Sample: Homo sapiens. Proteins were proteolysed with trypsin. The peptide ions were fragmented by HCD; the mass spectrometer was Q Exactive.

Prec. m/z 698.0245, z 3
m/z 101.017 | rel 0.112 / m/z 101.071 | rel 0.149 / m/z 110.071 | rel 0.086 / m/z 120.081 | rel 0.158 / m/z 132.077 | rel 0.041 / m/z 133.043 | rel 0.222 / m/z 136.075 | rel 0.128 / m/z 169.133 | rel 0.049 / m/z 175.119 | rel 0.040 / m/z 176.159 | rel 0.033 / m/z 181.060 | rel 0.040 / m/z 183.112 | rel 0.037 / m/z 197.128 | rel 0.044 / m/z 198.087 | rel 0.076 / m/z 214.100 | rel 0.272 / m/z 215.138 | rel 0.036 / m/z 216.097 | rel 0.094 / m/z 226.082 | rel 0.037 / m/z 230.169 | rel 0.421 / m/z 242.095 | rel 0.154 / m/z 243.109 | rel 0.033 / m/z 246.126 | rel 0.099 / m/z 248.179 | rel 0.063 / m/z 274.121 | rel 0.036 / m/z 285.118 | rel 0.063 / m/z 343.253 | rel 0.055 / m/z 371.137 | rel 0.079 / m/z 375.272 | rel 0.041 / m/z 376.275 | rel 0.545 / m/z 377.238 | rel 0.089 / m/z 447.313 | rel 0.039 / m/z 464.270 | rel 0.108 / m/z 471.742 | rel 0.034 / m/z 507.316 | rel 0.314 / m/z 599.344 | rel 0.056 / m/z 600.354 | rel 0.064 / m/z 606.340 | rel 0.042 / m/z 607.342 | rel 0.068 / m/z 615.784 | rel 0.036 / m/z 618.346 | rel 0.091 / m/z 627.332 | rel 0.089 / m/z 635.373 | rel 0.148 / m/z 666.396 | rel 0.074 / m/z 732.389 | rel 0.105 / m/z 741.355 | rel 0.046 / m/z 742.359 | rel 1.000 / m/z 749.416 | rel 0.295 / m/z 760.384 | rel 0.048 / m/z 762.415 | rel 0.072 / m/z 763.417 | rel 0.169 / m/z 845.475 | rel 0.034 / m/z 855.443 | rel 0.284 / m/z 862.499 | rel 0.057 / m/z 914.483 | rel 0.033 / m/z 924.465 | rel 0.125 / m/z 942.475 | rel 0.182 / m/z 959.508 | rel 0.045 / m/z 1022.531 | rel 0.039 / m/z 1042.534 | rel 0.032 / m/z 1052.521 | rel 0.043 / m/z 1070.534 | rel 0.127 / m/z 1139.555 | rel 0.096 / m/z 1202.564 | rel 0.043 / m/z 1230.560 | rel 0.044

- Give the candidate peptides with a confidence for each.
  * [TMT6plex]-FSYDLSQC[Carbamidomethyl]INQMK[TMT6plex] - 99%

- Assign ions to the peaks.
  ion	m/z
y1	376.28
y2	507.32
y3	635.37
y4	749.42
y5	862.50
y6	1022.53
b1	377.24
b2	464.27
b3	627.33
b4	742.36
b5	855.44
b6	942.48
b7	1070.53
b8	1230.56
y3-NH3	618.35
y4-NH3	732.39
y5-NH3	845.48
b6-H2O	924.47
b7-H2O	1052.52
a3	599.34
a6	914.48
a7	1042.53
a8	1202.56
internal SQ-H2O	198.09
internal SQ	216.10
internal NQ	243.11
internal C[Carbamidomethyl]I-CO	246.13
internal C[Carbamidomethyl]I	274.12
immonium Q	101.07
immonium F	120.08
immonium C(cam)	133.04
immonium Y	136.08
intact tag	230.17